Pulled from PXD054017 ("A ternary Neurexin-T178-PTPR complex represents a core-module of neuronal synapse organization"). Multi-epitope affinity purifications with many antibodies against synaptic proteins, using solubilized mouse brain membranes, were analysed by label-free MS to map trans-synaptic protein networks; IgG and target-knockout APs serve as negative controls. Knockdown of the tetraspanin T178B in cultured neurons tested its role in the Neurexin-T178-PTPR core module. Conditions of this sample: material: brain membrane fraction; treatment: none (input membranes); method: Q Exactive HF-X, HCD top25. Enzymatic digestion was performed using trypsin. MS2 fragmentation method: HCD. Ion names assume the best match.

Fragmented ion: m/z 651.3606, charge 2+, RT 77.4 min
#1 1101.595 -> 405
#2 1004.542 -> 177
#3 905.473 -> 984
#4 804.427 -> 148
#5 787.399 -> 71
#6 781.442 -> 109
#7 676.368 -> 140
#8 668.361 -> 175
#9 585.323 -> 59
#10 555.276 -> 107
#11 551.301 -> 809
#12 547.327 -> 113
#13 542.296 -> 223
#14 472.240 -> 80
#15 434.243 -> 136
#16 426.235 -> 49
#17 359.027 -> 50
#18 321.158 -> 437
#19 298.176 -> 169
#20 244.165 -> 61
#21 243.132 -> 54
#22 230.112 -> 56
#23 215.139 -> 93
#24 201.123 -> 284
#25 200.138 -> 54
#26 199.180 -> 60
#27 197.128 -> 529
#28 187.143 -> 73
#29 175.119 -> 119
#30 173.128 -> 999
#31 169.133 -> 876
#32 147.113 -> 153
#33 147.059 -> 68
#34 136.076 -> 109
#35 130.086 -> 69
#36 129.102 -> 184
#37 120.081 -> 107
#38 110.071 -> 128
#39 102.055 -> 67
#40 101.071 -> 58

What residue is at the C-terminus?
K = lysine.

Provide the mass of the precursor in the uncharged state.
1300.707 Da, obtained as 2 × (m/z − 1.00728).

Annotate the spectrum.
* 147.113 = y1+ +K
* 321.158 = y2+ +C(+71.04)
* 434.243 = y3+ +I
* 547.327 = y4+ +L
* 676.368 = y5+ +E
* 804.427 = y6+ +Q
* 905.473 = y7+ +T
* 1004.542 = y8+ +V
* 1101.595 = y9+ +P
* 551.301 = y9++
* 201.123 = b2+ +SI
* 298.176 = b3+ +P
* 129.102 = y1-H2O+
* 130.086 = y1-NH3+
* 787.399 = y6-NH3+
* 542.296 = y9-H2O++
* 173.128 = a2+
* 169.133 = internal PV-CO
* 197.128 = internal PV
* 215.139 = internal EL-CO
* 230.112 = internal TQ
* 243.132 = internal EL
* 426.235 = internal PVTQ
* 472.240 = internal TQEL
* 555.276 = internal PVTQE
* 668.361 = internal PVTQEL
* 101.071 = imm Q
* 102.055 = imm E

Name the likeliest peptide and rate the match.
SIPVTQELIC(+71.04)K (prob. 0.90)